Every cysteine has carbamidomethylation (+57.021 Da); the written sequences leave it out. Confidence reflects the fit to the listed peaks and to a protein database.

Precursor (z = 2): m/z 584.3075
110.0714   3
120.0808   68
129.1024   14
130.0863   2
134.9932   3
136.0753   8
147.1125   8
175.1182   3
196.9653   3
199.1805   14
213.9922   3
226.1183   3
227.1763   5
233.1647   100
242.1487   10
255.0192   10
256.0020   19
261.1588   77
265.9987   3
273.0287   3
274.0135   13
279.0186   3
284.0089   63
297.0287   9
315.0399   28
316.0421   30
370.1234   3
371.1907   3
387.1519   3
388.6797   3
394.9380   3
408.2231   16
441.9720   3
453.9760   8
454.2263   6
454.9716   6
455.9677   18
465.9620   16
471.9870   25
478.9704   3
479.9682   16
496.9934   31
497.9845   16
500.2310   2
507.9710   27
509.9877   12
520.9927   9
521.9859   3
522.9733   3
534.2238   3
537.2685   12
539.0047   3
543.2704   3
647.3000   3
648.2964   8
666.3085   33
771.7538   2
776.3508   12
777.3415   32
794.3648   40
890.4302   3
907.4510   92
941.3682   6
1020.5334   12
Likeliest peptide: FLIQEEFNK
Reliability: almost certain, 99%
PTMs: none
Calculated monoisotopic mass: 1166.5972 Da
Matched intensity: 57%
Backbone bonds with an ion: 8 of 8
Protein: Ubiquitin carboxyl-terminal hydrolase 25 (USP25, Q9UHP3)
Residues: 661-669
Precursor neutral mass: 1166.600 Da
Order not shown by the fragments: none
Ion assignments: 120.0808 immonium F, 129.1024 y_1-H2O, 130.0863 y_1-NH3, 147.1125 y_1, 199.1805 int(LI-CO), 227.1763 int(LI), 233.1647 a_2, 242.1487 int(IQ), 261.1588 b_2, 371.1907 int(IQE), 387.1519 int(QEE), 388.6797 y_6-H2O(2+), 408.2231 y_3, 454.2263 y_7(2+), 500.2310 int(IQEE), 537.2685 y_4, 648.2964 y_5-H2O, 666.3085 y_5, 776.3508 y_6-H2O, 777.3415 y_6-NH3, 794.3648 y_6, 890.4302 b_7-NH3, 907.4510 b_7, 1020.5334 y_8

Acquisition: The origin of the sample is Homo sapiens. Precursors were fragmented using HCD.